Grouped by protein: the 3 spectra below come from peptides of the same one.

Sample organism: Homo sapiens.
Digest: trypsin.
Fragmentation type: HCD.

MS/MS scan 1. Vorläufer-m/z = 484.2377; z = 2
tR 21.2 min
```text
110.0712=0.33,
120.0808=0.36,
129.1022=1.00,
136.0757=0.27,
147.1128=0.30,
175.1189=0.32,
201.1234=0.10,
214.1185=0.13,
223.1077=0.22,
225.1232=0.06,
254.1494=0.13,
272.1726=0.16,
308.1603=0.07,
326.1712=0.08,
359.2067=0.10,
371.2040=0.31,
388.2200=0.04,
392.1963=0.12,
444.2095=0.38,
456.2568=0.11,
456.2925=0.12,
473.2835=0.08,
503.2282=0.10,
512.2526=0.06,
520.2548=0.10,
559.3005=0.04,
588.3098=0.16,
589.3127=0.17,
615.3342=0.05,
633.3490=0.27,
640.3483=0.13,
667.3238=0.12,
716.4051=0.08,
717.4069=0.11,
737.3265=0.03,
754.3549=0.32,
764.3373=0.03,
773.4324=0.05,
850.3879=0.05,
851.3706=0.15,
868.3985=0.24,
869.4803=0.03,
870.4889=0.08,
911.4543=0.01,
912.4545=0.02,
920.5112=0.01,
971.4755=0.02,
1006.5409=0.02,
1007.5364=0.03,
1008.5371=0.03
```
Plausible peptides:
1. VNSFQNMK	99%
Peak identities: 129.1022 is y1-H2O | 120.0808 is Imm-F | 754.3549 is y6 | 147.1128 is y1 | 868.3985 is y7 | 851.3706 is y7-NH3 | 214.1185 is b2 | 667.3238 is y5 | 392.1963 is y3 | 520.2548 is y4 | 503.2282 is y4-NH3 | 850.3879 is y7-H2O | 737.3265 is y6-NH3

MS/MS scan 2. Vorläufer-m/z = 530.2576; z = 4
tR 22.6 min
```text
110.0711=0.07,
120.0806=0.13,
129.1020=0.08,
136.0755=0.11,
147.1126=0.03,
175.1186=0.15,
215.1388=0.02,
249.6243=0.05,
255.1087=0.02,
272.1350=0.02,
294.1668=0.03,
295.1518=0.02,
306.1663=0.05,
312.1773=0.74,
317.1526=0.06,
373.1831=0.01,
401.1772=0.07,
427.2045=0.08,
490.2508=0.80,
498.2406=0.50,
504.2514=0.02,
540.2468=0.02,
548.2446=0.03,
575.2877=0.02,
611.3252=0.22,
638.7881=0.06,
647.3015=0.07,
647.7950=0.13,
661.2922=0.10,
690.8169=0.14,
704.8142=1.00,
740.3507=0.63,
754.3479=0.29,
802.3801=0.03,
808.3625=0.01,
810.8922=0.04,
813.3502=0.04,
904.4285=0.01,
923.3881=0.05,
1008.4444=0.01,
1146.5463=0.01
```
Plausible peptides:
1. DREPYFDRQSNVIADHR	99%
Peak identities: 704.8142 is b11++ | 312.1773 is y2 | 754.3479 is b12++ | 611.3252 is y5 | 175.1186 is y1 | 120.0806 is Imm-F | 647.7950 is b10++ | 136.0755 is Imm-Y | 661.2922 is b5 | 427.2045 is y3 | 110.0711 is Imm-H | 401.1772 is b3 | 638.7881 is b10-H2O++ | 249.6243 is y4++ | 306.1663 is y5++ | 923.3881 is b7 | 810.8922 is b13++ | 294.1668 is y2-H2O | 802.3801 is b13-NH3++ | 540.2468 is b8++ | 255.1087 is b2-NH3 | 272.1350 is b2 | 295.1518 is y2-NH3 | 373.1831 is a3 | 808.3625 is b6

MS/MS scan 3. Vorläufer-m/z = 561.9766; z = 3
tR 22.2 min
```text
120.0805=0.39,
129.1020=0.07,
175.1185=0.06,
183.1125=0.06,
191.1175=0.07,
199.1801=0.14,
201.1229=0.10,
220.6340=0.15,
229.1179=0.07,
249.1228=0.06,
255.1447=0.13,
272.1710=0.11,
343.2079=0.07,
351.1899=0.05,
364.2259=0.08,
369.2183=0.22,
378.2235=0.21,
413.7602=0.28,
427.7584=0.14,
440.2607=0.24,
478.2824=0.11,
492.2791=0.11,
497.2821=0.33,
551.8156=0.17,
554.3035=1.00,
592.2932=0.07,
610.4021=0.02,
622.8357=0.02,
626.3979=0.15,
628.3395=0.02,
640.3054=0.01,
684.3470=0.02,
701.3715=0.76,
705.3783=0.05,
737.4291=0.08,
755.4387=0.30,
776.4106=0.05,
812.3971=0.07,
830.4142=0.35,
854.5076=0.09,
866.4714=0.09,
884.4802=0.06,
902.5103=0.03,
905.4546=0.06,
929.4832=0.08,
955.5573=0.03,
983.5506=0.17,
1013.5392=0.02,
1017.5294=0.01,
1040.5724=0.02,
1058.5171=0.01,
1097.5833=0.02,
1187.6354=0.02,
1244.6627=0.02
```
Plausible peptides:
1. LIRDKEVEFGGPAPR	99%
Peak identities: 554.3035 is y6 | 701.3715 is y7 | 120.0805 is Imm-F | 830.4142 is y8 | 497.2821 is y5 | 755.4387 is b6 | 440.2607 is y4 | 369.2183 is b6-H2O++ | 378.2235 is b6++ | 983.5506 is b8 | 220.6340 is y4++ | 626.3979 is b5 | 199.1801 is a2 | 427.7584 is b7++ | 255.1447 is y2-NH3 | 492.2791 is b8++ | 272.1710 is y2 | 201.1229 is internal EV-CO | 854.5076 is b7 | 929.4832 is y9 | 737.4291 is b6-H2O | 229.1179 is internal EV | 343.2079 is y3 | 812.3971 is y8-H2O | 175.1185 is y1 | 351.1899 is y7++ | 955.5573 is a8 | 1244.6627 is b11 | 1187.6354 is b10 | 622.8357 is b11++ | 684.3470 is y7-NH3 | 1058.5171 is y10

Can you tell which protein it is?
YLP motif-containing protein 1 (YLPM1, P49750).